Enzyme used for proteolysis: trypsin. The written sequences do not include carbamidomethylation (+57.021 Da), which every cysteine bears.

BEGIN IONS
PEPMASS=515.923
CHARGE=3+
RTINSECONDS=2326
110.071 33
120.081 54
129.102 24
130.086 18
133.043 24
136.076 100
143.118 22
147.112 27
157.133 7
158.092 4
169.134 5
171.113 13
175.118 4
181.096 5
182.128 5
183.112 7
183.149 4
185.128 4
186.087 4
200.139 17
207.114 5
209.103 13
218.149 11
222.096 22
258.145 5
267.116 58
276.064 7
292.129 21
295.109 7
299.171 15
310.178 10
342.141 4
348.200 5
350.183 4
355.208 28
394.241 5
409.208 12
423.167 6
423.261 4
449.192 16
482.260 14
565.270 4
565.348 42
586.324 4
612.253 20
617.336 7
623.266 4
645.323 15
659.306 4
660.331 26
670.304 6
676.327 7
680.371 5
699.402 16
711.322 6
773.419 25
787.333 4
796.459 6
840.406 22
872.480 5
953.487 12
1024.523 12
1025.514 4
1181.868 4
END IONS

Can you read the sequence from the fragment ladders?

The neutral mass is 1544.747 Da for the 3+ precursor at m/z 515.923.

The y ions, taken from the C-terminus, build up from water plus a proton (19.018):
y1 147.112: +128.094 = K
y2 218.149: +71.037 = A
y3 355.208: +137.059 = H
y5 565.348: +210.140 = a gap that may be L/I + P (this step gives no order)
y6 680.371: +115.023 = D
y7 840.406: +160.035 = C(+57.02)
y8 953.487: +113.081 = L/I
y9 1024.523: +71.036 = A
MH+ exceeds the last y ion by 521.23, corresponding to an unassigned stretch

b ions read from the N-terminal end; the starting point is a proton (1.007):
b2 295.109: +294.102 = a gap that may be F + M(+15.99), or M + Y (this step gives no order)
b3 423.167: +128.058 = Q

From b 423.167, y 1024.523 and the neutral mass: 99.07 = V

So far the sequence reads {294.102}QVALCD{210.140}HAK, with masses in place of the unread parts. L is written for L/I.

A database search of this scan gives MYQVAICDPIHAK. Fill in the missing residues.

Gap 294.102 -> MY (294.104)
Gap 210.140 -> PI (210.137)
Its calculated mass is 1544.748 Da, and the precursor gives 1544.747.

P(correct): 99%
Marked peaks:
y1 147.112
y2 218.149
y3 355.208
y5 565.348
y6 680.371
y7 840.406
y8 953.487
y9 1024.523
b2 295.109
b3 423.167
y1-H2O 129.102
y1-NH3 130.086
y2-H2O 200.139
a2 267.116
int(VA-CO) 143.118
int(AI-CO) 157.133
int(VA) 171.113
int(AI) 185.128
int(HA) 209.103
int(CD) 276.064
int(YQ) 292.129
int(QVA) 299.171
int(PIH) 348.200
imm. H 110.071
imm. C(cam) 133.043
imm. Y 136.076